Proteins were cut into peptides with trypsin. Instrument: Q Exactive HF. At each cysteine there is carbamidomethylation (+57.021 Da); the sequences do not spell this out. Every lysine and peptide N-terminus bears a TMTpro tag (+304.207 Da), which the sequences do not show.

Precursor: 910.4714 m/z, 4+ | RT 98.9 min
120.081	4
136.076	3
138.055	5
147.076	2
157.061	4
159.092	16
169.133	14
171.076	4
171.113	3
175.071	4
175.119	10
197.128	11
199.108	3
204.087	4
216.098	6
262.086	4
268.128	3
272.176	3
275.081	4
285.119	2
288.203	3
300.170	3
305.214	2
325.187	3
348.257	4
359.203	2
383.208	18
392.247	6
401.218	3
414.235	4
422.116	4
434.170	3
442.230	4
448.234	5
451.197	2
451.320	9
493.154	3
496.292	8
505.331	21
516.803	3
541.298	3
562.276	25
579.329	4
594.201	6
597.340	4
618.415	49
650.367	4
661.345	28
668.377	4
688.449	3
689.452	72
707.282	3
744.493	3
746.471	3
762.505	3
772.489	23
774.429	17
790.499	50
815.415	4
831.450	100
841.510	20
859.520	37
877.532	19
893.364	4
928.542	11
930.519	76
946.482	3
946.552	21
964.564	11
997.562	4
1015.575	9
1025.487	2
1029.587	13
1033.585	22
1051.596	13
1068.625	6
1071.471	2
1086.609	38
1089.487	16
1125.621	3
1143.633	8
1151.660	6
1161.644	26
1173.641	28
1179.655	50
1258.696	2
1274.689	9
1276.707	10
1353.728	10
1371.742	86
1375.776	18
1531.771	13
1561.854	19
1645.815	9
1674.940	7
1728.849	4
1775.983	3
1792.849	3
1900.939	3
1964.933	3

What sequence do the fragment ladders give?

From precursor m/z 910.4714 and charge 4+, the neutral mass comes to 3637.856 Da.

y ladder, read from the C-terminal end, beginning with water plus a proton (19.018):
y1 175.119: +156.101 = R
y2 288.203: +113.084 = L/I
y3 448.234: +160.031 = C(+57.02)
y4 562.276: +114.042 = N
y5 661.345: +99.069 = V
y6 774.429: +113.084 = L/I
y7 831.450: +57.021 = G
y8 930.519: +99.069 = V
y9 1029.587: +99.068 = V
y10 1086.609: +57.022 = G
y11 1173.641: +87.032 = S
y12 1274.689: +101.048 = T
y13 1371.742: +97.053 = P
y14 1531.771: +160.029 = C(+57.02)
y15 1645.815: +114.044 = N
y16 1792.849: +147.034 = M(+15.99)
y18 1964.933: +172.084 = a gap that may be A + T (this step gives no order)
Last y -> MH+ (whole peptide): 1673.93 = an open gap

b ladder from the N-terminus, baseline proton = 1.007:
b1 392.247: +391.240 = S with the terminal +304.21
b2 505.331: +113.084 = L/I
b3 618.415: +113.084 = L/I
b4 689.452: +71.037 = A
b5 790.499: +101.047 = T
b6 877.532: +87.033 = S
b7 964.564: +87.032 = S
b8 1051.596: +87.032 = S
b9 1179.655: +128.059 = Q
b10 1276.707: +97.052 = P
b11 1375.776: +99.069 = V
b12 1561.854: +186.078 = W
b13 1674.940: +113.086 = L/I
b14 1775.983: +101.043 = T

b 1775.983 plus y 1792.849 differs from the neutral mass plus two protons by 71.04 = A

Assigned peptide SILATSSSQPVWLTAM[+15.9949]NCPTSGVVGLVNCLR, theoretical mass 3637.859 Da. The steps do not tell L from I, so the letters chosen there are not shown by the ladders.

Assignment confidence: 0.99
Ion assignments:
| m/z | ion |
|---|---|
| 147.08 | internal SS-CO |
| 157.06 | internal SS-H2O |
| 159.09 | immonium W |
| 169.13 | internal PV-CO |
| 171.11 | internal GL |
| 175.07 | internal SS |
| 175.12 | y1 |
| 197.13 | internal PV |
| 199.11 | internal PT |
| 216.10 | internal SQ |
| 262.09 | internal M[+15.9949]N |
| 272.18 | internal WL-CO |
| 275.08 | internal NC |
| 288.20 | y2 |
| 300.17 | internal WL |
| 305.21 | cleaved tag |
| 325.19 | internal QPV |
| 383.21 | internal PVW |
| 392.25 | b1 |
| 401.22 | internal WLT |
| 422.12 | internal M[+15.9949]NC |
| 434.17 | internal TAM[+15.9949]N |
| 442.23 | internal PTSGV |
| 448.23 | y3 |
| 493.15 | internal AM[+15.9949]NC |
| 496.29 | internal PVWL |
| 505.33 | b2 |
| 541.30 | internal PTSGVV |
| 562.28 | y4 |
| 597.34 | internal PVWLT |
| 618.42 | b3 |
| 661.35 | y5 |
| 668.38 | internal PVWLTA |
| 689.45 | b4 |
| 762.51 | a5 |
| 772.49 | b5-H2O |
| 774.43 | y6 |
| 790.50 | b5 |
| 831.45 | y7 |
| 859.52 | b6-H2O |
| 877.53 | b6 |
| 930.52 | y8 |
| 946.55 | b7-H2O |
| 964.56 | b7 |
| 1029.59 | y9 |
| 1033.59 | b8-H2O |
| 1051.60 | b8 |
| 1086.61 | y10 |
| 1151.66 | a9 |
| 1161.64 | b9-H2O |
| 1173.64 | y11 |
| 1179.66 | b9 |
| 1258.70 | b10-H2O |
| 1274.69 | y12 |
| 1276.71 | b10 |
| 1353.73 | y13-H2O |
| 1371.74 | y13 |
| 1375.78 | b11 |
| 1531.77 | y14 |
| 1561.85 | b12 |
| 1645.82 | y15 |
| 1674.94 | b13 |
| 1728.85 | y16-CH4SO |
| 1775.98 | b14 |
| 1792.85 | y16 |
| 1900.94 | y18-CH4SO |
| 1964.93 | y18 |